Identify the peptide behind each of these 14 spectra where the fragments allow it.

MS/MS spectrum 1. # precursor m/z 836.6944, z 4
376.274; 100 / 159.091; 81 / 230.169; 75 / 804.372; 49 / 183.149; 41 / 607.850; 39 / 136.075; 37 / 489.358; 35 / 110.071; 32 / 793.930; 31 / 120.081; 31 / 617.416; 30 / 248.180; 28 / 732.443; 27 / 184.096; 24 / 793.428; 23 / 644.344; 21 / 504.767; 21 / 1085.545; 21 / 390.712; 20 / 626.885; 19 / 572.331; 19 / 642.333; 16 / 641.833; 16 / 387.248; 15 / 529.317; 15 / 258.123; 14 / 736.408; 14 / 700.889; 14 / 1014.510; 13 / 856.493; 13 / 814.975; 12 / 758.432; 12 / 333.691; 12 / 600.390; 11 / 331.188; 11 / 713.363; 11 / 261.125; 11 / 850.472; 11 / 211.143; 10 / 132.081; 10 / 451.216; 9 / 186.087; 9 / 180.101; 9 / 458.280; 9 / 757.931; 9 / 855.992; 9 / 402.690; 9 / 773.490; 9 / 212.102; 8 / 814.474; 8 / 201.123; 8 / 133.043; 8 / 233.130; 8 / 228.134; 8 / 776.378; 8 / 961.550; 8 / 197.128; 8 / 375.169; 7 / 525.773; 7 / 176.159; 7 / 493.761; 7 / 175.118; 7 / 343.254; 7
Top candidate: (tmt)-K(tmt)ADC(cam)PIAWANLM(ox)LFDYK(succ)DQLK(tmt)
Confidence: 0.90
Mods: a TMT 6/10/11-plex tag on the N-terminus, a TMT 6/10/11-plex tag on K1, carbamidomethylation on C4, oxidation on M12, succinylation on K17 and a TMT 6/10/11-plex tag on K21; Backbone bonds with an ion: 10 of 20
Fragment assignments: 376.274 y1, 159.091 Imm-W, 230.169 intact tag, 607.850 b7^2, 136.075 Imm-Y, 489.358 y2, 793.930 b10^2 iso1, 120.081 Imm-F, 617.416 y3, 732.443 y4, 793.428 b10^2, 572.331 b6^2, 387.248 b3^2, 736.408 b9^2, 700.889 b8^2, 600.390 y3-NH3, 773.490 b3, 133.043 Imm-C(cam), 375.169 int(NLM(ox))

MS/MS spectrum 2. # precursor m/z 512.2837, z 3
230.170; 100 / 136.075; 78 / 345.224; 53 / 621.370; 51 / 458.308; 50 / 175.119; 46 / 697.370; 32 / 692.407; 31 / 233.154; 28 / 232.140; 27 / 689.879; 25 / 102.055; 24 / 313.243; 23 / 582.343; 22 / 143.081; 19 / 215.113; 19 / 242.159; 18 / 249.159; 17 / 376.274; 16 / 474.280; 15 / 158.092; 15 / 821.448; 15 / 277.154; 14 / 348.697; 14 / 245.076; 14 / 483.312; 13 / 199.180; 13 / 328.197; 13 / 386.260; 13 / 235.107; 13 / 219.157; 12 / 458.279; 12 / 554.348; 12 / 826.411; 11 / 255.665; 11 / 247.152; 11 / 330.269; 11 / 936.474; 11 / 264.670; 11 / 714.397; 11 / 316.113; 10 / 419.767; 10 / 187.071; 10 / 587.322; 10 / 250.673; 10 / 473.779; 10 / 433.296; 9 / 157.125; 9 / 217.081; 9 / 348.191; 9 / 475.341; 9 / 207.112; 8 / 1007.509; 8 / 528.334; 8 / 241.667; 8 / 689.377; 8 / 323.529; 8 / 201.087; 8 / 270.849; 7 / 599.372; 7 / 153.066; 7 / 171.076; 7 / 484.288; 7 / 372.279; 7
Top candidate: (tmt)-QK(ac)ADEAYLIGR
Confidence: 0.85
Mods: a TMT 6/10/11-plex tag on the N-terminus and acetylation on K2; Backbone bonds with an ion: 9 of 10
Fragment assignments: 230.170 intact tag, 136.075 Imm-Y, 345.224 y3, 621.370 y5, 458.308 y4, 175.119 y1, 697.370 b4-NH3, 692.407 y6, 232.140 y2, 102.055 Imm-E, 582.343 b3-NH3, 215.113 y2-NH3, 249.159 int(YL-CO), 158.092 y1-NH3, 821.448 y7, 277.154 int(YL), 348.697 b4-H2O^2, 245.076 int(DE), 328.197 y3-NH3, 235.107 int(AY), 826.411 b5-NH3, 255.665 b2-H2O^2, 936.474 y8, 264.670 b2^2, 714.397 b4, 316.113 int(ADE), 187.071 int(AD), 217.081 int(DE-CO), 348.191 int(AYL), 207.112 int(AY-CO), 1007.509 y9, 528.334 b2, 201.087 int(EA), 599.372 b3

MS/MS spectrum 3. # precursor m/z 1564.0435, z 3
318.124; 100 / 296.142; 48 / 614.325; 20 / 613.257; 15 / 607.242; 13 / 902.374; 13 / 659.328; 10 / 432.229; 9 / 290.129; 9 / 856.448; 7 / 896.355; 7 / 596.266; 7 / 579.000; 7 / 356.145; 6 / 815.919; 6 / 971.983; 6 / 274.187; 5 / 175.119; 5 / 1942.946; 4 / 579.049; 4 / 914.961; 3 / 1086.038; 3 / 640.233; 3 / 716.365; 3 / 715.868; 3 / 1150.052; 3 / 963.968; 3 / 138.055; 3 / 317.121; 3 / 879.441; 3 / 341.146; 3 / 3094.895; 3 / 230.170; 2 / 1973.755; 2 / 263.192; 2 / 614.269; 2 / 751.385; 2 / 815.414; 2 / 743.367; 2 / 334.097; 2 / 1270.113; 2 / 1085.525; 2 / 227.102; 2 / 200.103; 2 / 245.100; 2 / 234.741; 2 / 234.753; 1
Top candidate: (tmt)-SDASREELAELAQQANPEEIQLGEDEDEDEM(ox)DLEPNEVR with an M+2 precursor
Confidence: 0.90
Mods: a TMT 6/10/11-plex tag on the N-terminus and oxidation on M31; Backbone bonds with an ion: 14 of 38
Fragment assignments: 614.325 y5, 659.328 b10^2, 432.229 b2, 856.448 y7, 356.145 int(PEE), 815.919 b13^2 iso1, 971.983 b16^2, 274.187 y2, 175.119 y1, 1942.946 b16, 914.961 b15^2, 716.365 b11^2 iso1, 715.868 b11^2, 879.441 b14^2, 341.146 int(NPE), 230.170 intact tag, 751.385 b12^2, 815.414 b13^2, 743.367 y6, 1270.113 b21^2

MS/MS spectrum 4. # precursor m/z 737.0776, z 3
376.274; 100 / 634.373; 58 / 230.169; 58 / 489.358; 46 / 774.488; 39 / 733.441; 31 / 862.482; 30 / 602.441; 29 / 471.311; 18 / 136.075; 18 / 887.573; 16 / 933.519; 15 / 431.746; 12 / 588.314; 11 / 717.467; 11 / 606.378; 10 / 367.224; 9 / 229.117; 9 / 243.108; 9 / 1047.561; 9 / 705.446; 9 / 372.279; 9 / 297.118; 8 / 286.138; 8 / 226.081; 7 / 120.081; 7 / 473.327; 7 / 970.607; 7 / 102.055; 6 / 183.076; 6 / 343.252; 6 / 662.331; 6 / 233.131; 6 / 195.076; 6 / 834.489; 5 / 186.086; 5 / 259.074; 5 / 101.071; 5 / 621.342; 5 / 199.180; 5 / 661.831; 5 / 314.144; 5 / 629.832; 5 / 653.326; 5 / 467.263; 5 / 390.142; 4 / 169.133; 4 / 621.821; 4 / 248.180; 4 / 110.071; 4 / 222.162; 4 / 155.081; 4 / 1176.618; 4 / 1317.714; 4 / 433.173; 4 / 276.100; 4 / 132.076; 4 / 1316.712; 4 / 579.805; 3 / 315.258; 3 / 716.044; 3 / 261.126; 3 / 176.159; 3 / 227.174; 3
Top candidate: (tmt)-K(ac)AYVEANQM(ox)LGDLIK(tmt)
Confidence: 0.90
Mods: a TMT 6/10/11-plex tag on the N-terminus, acetylation on K1, oxidation on M9 and a TMT 6/10/11-plex tag on K15; Backbone bonds with an ion: 13 of 14
Fragment assignments: 376.274 y1, 634.373 b3, 230.169 intact tag, 489.358 y2, 774.488 y5, 733.441 b4, 862.482 b5, 602.441 y3, 471.311 b2, 136.075 Imm-Y, 887.573 y6, 933.519 b6, 431.746 b5^2, 588.314 b8^2, 717.467 y4, 606.378 a3, 367.224 b4^2, 229.117 int(VE), 243.108 int(NQ), 1047.561 b7, 705.446 a4, 372.279 a1, 286.138 int(LGD), 970.607 y7-CH4SO, 102.055 Imm-E, 662.331 b9^2 iso1, 233.131 int(M(ox)L-CO), 834.489 a5, 186.086 int(AN), 101.071 Imm-Q, 199.180 int(LI-CO), 661.831 b9^2, 314.144 int(ANQ), 467.263 b6^2, 390.142 int(NQM(ox)), 433.173 int(M(ox)LGD), 276.100 int(QM(ox)), 579.805 b8-NH3^2, 261.126 int(M(ox)L), 227.174 int(LI)

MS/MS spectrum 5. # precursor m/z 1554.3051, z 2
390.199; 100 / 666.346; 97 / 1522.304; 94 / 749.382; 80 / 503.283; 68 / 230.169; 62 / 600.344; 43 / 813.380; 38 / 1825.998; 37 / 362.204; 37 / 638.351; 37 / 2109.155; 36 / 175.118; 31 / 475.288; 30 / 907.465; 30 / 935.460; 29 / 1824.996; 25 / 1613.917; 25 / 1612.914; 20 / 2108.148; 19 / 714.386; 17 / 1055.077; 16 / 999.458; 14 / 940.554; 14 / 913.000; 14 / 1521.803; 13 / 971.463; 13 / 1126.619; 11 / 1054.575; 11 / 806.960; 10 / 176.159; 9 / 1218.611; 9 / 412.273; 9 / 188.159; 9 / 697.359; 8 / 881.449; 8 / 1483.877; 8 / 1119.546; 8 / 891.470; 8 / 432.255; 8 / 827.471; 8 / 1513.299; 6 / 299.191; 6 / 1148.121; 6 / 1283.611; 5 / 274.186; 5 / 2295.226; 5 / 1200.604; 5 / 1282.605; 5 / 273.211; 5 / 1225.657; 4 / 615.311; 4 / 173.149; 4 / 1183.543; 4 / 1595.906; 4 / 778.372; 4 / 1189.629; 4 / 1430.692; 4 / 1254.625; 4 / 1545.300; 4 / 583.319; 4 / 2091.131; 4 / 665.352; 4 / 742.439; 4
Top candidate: (tmt)-C(cam)LYM(ox)WPSVPDEK(tmt)GELLNPAGTVR with an M+1 precursor
Confidence: 0.99
Mods: a TMT 6/10/11-plex tag on the N-terminus, carbamidomethylation on C1, oxidation on M4 and a TMT 6/10/11-plex tag on K12; Backbone bonds with an ion: 17 of 22
Fragment assignments: 390.199 b1, 666.346 b3, 1522.304 precursor-CH4SO^2 iso1, 749.382 b4-CH4SO, 503.283 b2, 230.169 intact tag, 600.344 y6, 813.380 b4, 1825.998 y15 iso1, 362.204 a1, 638.351 a3, 2109.155 y18 iso1, 175.118 y1, 475.288 a2, 935.460 b5-CH4SO, 1824.996 y15, 1613.917 y13 iso1, 1612.914 y13, 2108.148 y18, 714.386 y7, 1055.077 y18^2 iso1, 999.458 b5, 940.554 y9, 913.000 y15^2, 1521.803 precursor-CH4SO^2, 971.463 a5, 1126.619 y11, 1054.575 y18^2, 806.960 y13^2, 1218.611 b8-CH4SO, 697.359 y7-NH3, 1483.877 y12, 1119.546 b7-CH4SO, 432.255 y4, 827.471 y8, 1283.611 b8 iso1, 274.186 y2, 1282.605 b8, 1183.543 b7, 1430.692 b10-CH4SO, 1545.300 precursor-NH3^2, 583.319 y6-NH3, 2091.131 y18-NH3, 742.439 y12^2

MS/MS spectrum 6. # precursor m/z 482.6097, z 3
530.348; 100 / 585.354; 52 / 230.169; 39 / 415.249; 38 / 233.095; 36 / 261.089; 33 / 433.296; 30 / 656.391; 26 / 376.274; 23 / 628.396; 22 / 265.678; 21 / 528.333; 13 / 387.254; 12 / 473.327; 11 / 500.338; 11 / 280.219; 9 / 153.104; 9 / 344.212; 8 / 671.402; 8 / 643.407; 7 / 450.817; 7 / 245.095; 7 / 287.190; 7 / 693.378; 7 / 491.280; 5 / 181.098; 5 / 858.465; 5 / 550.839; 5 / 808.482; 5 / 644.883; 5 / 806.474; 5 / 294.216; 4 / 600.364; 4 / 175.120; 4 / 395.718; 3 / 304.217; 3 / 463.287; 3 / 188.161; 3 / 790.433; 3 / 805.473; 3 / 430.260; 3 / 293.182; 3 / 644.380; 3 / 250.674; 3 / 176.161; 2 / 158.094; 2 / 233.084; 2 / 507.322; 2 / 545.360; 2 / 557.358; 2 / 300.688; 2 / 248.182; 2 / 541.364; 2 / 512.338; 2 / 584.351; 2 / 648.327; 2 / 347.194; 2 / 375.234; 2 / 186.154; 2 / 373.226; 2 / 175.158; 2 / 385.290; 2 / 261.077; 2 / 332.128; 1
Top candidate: (tmt)-GQIGAPM(diox)PGK(tmt)
Confidence: 0.90
Mods: a TMT 6/10/11-plex tag on the N-terminus, dioxidation on M7 and a TMT 6/10/11-plex tag on K10; Backbone bonds with an ion: 9 of 9
Fragment assignments: 530.348 y3, 585.354 b4, 230.169 intact tag, 415.249 b2, 233.095 int(PM(diox)-CO), 261.089 int(PM(diox)), 433.296 y2, 656.391 b5, 376.274 y1, 628.396 a5, 265.678 y3^2, 528.333 b3, 387.254 a2, 500.338 a3, 287.190 b1, 693.378 y4, 395.718 y5^2, 790.433 y5, 557.358 a4, 512.338 y3-H2O, 347.194 y4^2, 332.128 int(APM(diox))

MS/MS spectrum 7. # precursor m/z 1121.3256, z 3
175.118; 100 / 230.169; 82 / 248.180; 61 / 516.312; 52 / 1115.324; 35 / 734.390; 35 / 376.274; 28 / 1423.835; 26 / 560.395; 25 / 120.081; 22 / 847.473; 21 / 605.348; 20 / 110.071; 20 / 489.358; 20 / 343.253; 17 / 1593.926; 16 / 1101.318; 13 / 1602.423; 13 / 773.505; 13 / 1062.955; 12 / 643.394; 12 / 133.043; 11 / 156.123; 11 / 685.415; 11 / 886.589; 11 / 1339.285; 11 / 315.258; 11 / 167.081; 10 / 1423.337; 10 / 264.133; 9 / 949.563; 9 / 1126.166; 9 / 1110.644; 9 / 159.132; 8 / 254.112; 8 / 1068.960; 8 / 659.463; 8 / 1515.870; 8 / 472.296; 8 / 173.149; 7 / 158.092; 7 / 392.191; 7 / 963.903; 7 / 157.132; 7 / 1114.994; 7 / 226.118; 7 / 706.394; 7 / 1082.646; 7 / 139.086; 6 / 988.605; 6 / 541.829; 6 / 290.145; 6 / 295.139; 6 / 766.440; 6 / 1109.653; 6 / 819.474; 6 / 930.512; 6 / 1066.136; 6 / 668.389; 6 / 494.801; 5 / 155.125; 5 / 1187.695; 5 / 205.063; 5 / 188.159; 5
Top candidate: (tmt)-IEGRPGASLPPLNLK(tmt)ELEK(tmt)DLIDR with an M+1 precursor
Confidence: 0.90
Mods: a TMT 6/10/11-plex tag on the N-terminus, a TMT 6/10/11-plex tag on K15 and a TMT 6/10/11-plex tag on K19; Backbone bonds with an ion: 10 of 23
Fragment assignments: 175.118 y1, 230.169 intact tag, 516.312 y4, 1115.324 precursor-NH3^3, 1423.835 b20^2 iso1, 343.253 b1, 1593.926 b23^2, 685.415 b4, 315.258 a1, 1423.337 b20^2, 1126.166 y15^2, 1110.644 b9, 472.296 b2, 158.092 y1-NH3, 963.903 y22^3, 1114.994 precursor-H2O^3, 226.118 int(PGA), 1082.646 a9, 290.145 y2, 766.440 b13^2, 1066.136 b16^2, 668.389 b4-NH3, 494.801 y6^2

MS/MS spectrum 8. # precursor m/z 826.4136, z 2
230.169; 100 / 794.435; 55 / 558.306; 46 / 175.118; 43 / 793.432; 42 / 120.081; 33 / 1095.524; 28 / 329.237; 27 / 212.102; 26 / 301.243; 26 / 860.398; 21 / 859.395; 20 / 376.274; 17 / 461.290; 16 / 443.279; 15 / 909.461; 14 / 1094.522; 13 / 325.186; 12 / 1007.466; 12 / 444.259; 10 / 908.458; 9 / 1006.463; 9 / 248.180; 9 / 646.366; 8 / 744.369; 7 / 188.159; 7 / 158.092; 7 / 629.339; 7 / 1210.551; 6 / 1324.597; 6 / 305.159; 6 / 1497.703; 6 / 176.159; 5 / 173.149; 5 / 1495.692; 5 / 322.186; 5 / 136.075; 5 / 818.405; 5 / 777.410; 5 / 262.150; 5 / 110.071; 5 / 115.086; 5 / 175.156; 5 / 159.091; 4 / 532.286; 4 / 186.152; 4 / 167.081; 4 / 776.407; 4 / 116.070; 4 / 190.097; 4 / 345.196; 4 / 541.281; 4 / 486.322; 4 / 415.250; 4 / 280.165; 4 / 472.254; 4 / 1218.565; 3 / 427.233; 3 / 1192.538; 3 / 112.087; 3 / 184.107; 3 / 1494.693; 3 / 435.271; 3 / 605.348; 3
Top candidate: (tmt)-VNN(deam)ADDFPNLFR
Confidence: 0.95
Mods: a TMT 6/10/11-plex tag on the N-terminus and deamidation on N3; Backbone bonds with an ion: 10 of 11
Fragment assignments: 230.169 intact tag, 558.306 b3, 175.118 y1, 793.432 y6, 120.081 Imm-F, 329.237 b1, 212.102 int(PN), 301.243 a1, 860.398 b6 iso1, 859.395 b6, 443.279 b2, 1094.522 y9, 325.186 int(PNL), 908.458 y7, 1006.463 b7, 646.366 y5, 744.369 b5, 158.092 y1-NH3, 629.339 b4, 305.159 y2-NH3, 322.186 y2, 532.286 y4-NH3, 776.407 y6-NH3, 541.281 b3-NH3, 472.254 int(FPNL), 112.087 Imm-R-NH3, 184.107 int(PN-CO), 435.271 y3

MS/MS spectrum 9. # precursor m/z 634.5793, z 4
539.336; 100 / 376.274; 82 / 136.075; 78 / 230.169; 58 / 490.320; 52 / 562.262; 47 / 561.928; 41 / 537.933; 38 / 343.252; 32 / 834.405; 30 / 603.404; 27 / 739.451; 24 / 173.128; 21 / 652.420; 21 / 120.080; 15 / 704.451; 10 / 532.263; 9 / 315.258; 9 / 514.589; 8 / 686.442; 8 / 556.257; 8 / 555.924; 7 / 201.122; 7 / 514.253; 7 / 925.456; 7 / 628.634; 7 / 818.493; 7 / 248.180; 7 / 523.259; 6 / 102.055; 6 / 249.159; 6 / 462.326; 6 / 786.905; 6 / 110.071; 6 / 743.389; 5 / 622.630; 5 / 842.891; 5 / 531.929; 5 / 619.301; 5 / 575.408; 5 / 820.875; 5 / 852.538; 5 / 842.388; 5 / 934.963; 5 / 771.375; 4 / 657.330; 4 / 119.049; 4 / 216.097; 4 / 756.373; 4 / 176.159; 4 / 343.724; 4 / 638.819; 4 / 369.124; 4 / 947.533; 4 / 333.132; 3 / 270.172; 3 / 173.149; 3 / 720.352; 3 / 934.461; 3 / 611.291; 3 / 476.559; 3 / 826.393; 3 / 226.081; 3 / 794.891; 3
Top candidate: (tmt)-LFLTNESGYYLDISLYK(tmt), carrying a calcium ion in place of two protons (+37.947 Da) at an undetermined site
Confidence: 0.90
Fragment assignments: 539.336 y2, 376.274 y1, 136.075 Imm-Y, 230.169 intact tag, 490.320 b2, 343.252 b1, 603.404 b3, 739.451 y4, 173.128 int(IS-CO), 652.420 y3, 120.080 Imm-F, 704.451 b4, 315.258 a1, 686.442 b4-H2O, 201.122 int(IS), 818.493 b5, 102.055 Imm-E, 462.326 a2, 575.408 a3, 852.538 y5, 216.097 int(TN), 947.533 b6, 270.172 y2^2, 794.891 y11^2

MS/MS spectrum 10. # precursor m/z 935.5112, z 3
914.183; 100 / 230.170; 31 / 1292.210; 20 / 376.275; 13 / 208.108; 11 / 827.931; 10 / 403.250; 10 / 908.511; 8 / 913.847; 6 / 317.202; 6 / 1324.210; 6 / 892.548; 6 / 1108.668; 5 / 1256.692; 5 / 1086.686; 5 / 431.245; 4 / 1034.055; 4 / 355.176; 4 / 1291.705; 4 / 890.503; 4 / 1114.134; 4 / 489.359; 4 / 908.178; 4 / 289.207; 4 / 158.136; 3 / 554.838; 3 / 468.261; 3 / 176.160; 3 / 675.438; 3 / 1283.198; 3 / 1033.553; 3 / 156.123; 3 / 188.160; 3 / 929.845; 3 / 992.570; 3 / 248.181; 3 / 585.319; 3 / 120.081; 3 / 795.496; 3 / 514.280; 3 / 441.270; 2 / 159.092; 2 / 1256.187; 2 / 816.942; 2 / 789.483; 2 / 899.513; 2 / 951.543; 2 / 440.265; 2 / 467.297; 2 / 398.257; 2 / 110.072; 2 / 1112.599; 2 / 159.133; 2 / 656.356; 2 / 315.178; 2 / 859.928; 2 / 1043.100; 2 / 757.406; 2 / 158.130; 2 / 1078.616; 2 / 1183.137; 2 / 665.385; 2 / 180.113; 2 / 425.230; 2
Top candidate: (tmt)-SNM(ox)AATAAFNK(tmt)DALLNWLK(tmt) + a sodium ion in place of a proton (+21.982 Da) (site open)
Confidence: 0.90
Fragment assignments: 914.183 precursor-CH4SO^3, 230.170 intact tag, 376.275 y1, 403.250 a2, 317.202 b1, 1086.686 y7, 431.245 b2, 1114.134 y16^2, 489.359 y2, 289.207 a1, 675.438 y3, 929.845 precursor-NH3^3, 992.570 y13^2, 585.319 b4-CH4SO, 120.081 Imm-F, 514.280 b3-CH4SO, 159.092 Imm-W, 789.483 y4, 656.356 b5-CH4SO, 859.928 b12^2, 1043.100 y14^2, 757.406 b6-CH4SO, 1078.616 y15^2

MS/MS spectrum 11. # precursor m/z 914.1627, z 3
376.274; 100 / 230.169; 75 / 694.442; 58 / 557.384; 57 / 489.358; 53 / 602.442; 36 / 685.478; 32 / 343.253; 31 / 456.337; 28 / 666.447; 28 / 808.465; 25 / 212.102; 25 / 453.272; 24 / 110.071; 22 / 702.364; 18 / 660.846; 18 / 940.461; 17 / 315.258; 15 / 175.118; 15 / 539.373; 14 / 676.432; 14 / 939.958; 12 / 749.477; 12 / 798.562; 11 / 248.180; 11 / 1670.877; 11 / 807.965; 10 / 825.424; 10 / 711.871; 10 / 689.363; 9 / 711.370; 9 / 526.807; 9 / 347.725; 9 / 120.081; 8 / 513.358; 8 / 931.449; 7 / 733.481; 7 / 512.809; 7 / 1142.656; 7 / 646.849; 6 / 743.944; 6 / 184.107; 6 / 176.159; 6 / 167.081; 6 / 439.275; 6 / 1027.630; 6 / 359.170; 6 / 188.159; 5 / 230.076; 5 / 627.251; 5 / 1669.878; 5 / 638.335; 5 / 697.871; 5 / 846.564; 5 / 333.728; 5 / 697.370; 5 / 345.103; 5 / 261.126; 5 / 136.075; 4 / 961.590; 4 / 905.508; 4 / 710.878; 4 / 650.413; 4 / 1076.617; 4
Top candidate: (tmt)-IITHPNFN(-nh3)GNTLDNDIM(ox)LIK(tmt)
Confidence: 0.35
Other contenders: (tmt)-IITHPNFNGN(-nh3)TLDNDIM(ox)LIK(tmt) (confidence 0.35)
Fragment assignments under the best match: 376.274 y1, 230.169 intact tag, 694.442 b4, 557.384 b3, 489.358 y2, 602.442 y3, 685.478 y4-CH4SO, 343.253 b1, 456.337 b2, 666.447 a4, 212.102 int(PN), 453.272 b6^2, 110.071 Imm-H, 702.364 b11-H2O^2, 660.846 b10^2, 940.461 b15^2 iso1, 315.258 a1, 539.373 b3-H2O, 676.432 b4-H2O, 939.958 b15^2, 749.477 y4, 798.562 y5-CH4SO, 825.424 b13^2, 711.871 b11^2 iso1, 711.370 b11^2, 526.807 b7^2, 347.725 b4^2, 120.081 Imm-F, 931.449 b15-NH3^2, 1142.656 y8-CH4SO, 184.107 int(PN-CO), 1027.630 y7-CH4SO, 359.170 int(PNF), 230.076 int(DN), 627.251 int(PNFN(-nh3)GN), 345.103 int(DND), 261.126 int(IM(ox))

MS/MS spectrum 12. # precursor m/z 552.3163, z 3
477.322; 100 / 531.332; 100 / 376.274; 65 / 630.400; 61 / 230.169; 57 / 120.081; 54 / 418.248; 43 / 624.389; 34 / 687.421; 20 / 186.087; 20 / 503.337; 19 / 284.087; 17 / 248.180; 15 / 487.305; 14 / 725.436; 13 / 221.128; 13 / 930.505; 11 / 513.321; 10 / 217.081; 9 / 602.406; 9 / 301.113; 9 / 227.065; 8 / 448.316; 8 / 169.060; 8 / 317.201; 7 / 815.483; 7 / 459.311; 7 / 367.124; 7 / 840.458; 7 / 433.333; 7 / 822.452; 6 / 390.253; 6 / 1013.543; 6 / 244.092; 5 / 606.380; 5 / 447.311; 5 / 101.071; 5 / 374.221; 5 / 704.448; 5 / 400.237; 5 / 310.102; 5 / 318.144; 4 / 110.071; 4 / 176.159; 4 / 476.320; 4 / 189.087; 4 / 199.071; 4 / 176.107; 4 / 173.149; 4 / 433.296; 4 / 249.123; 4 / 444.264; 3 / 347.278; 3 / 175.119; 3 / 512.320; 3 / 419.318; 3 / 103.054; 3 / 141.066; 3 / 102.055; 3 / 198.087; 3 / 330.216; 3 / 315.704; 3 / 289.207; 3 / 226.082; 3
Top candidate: (tmt)-STLVGQDTFTK(tmt)
Confidence: 0.75
Fragment assignments: 477.322 y2, 531.332 b3, 376.274 y1, 630.400 b4, 230.169 intact tag, 120.081 Imm-F, 418.248 b2, 624.389 y3, 687.421 b5, 186.087 int(GQ), 503.337 a3, 725.436 y4, 221.128 int(TF-CO), 930.505 b7, 513.321 b3-H2O, 217.081 int(DT), 602.406 a4, 301.113 int(GQD), 317.201 b1, 815.483 b6, 459.311 y2-H2O, 840.458 y5, 822.452 y5-H2O, 390.253 a2, 1013.543 b8-H2O, 244.092 int(QD), 606.380 y3-H2O, 101.071 Imm-Q, 400.237 b2-H2O, 189.087 int(DT-CO), 199.071 int(DT-H2O), 249.123 int(TF), 289.207 a1

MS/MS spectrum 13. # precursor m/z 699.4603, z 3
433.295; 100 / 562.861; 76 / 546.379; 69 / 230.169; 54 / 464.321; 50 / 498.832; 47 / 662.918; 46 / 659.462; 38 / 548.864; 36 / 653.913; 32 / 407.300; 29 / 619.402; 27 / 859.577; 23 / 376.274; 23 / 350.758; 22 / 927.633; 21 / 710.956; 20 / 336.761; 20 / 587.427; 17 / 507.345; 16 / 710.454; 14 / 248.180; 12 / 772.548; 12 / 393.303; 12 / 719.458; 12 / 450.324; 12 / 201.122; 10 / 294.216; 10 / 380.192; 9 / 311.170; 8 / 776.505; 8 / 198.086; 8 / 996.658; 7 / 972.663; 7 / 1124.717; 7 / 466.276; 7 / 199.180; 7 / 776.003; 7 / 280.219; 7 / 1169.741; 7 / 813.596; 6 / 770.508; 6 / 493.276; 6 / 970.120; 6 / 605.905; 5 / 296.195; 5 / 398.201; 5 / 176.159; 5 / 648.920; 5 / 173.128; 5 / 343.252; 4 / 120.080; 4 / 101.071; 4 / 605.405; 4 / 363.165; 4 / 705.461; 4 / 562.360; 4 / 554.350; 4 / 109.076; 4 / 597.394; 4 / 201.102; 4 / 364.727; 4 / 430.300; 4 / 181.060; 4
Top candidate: (tmt)-K(tmt)LINS(-h2o)QISLLIGK(tmt)
Confidence: 0.90
Mods: a TMT 6/10/11-plex tag on the N-terminus, a TMT 6/10/11-plex tag on K1, dehydration on S5 and a TMT 6/10/11-plex tag on K13; Backbone bonds with an ion: 12 of 12
Fragment assignments: 433.295 y2, 562.861 b6^2, 546.379 y3, 230.169 intact tag, 464.321 b4^2, 498.832 b5^2, 662.918 b8^2, 659.462 y4, 653.913 b8-H2O^2, 407.300 b3^2, 619.402 b7^2, 859.577 y6, 376.274 y1, 350.758 b2^2, 927.633 b4, 710.956 b9-H2O^2 iso1, 587.427 b1, 710.454 b9-H2O^2, 772.548 y5, 719.458 b9^2, 201.122 int(IS), 294.216 b1^2, 311.170 int(S(-h2o)QI), 776.505 b10^2 iso1, 198.086 int(S(-h2o)Q), 996.658 b5, 972.663 y7, 1124.717 b6, 776.003 b10^2, 1169.741 y9, 813.596 b3, 398.201 int(S(-h2o)QIS), 173.128 int(IS-CO), 101.071 Imm-Q, 554.350 b6-NH3^2

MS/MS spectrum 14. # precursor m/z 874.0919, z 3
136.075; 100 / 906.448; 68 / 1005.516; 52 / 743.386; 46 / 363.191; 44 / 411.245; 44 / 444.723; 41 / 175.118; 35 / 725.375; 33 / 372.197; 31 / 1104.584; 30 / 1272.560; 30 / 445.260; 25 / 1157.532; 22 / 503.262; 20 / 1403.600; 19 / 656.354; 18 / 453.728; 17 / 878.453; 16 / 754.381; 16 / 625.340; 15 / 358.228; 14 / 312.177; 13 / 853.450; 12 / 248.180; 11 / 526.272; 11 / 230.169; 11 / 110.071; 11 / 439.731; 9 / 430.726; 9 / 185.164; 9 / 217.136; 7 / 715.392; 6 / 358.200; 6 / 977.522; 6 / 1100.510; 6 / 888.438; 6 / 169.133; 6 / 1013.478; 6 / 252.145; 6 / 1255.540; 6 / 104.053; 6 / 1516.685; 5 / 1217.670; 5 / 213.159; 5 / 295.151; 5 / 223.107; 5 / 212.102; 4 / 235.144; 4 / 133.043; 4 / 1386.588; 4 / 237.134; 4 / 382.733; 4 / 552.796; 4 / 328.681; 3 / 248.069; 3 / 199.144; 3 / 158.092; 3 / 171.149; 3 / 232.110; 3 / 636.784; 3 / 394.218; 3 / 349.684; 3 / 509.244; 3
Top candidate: (tmt)-QSPNSYVVIMN(deam)GSC(cam)VEVDVHR
Confidence: 0.99
Mods: a TMT 6/10/11-plex tag on the N-terminus, deamidation on N11 and carbamidomethylation on C14; Backbone bonds with an ion: 19 of 20
Fragment assignments: 136.075 Imm-Y, 906.448 b6, 1005.516 b7, 743.386 b5, 411.245 y3, 175.118 y1, 725.375 b5-H2O, 1104.584 b8, 1272.560 y11, 445.260 b2, 1157.532 y10, 1403.600 y12, 656.354 b4, 878.453 a6, 754.381 y6, 625.340 y5, 358.228 b1, 312.177 y2, 853.450 y7, 526.272 y4, 230.169 intact tag, 110.071 Imm-H, 185.164 int(VI-CO), 715.392 a5, 977.522 a7, 1100.510 y9, 888.438 b6-H2O, 1013.478 y8, 1255.540 y11-NH3, 104.053 Imm-M, 1516.685 y13, 1217.670 b9, 213.159 int(VI), 295.151 y2-NH3, 212.102 int(PN), 133.043 Imm-C(cam), 237.134 int(VH), 248.069 int(SC(cam)), 199.144 int(VV), 158.092 y1-NH3, 171.149 int(VV-CO), 636.784 y11^2, 394.218 y3-NH3, 509.244 y4-NH3

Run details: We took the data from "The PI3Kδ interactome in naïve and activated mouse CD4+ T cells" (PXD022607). The sample was obtained from Mus musculus. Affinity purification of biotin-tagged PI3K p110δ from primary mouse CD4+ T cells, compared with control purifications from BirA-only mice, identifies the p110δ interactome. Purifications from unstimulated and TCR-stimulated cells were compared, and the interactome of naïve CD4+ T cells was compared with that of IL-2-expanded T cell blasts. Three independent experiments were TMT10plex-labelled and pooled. Experimental condition: material: CD4+ T cell blasts; extract: streptavidin affinity purification; mixed: p110δ-AviTag vs control pull-down, unstimulated vs TCR-stimulated. Proteins were proteolysed with trypsin. The peptide ions were fragmented by HCD; the mass spectrometer was Q Exactive Plus.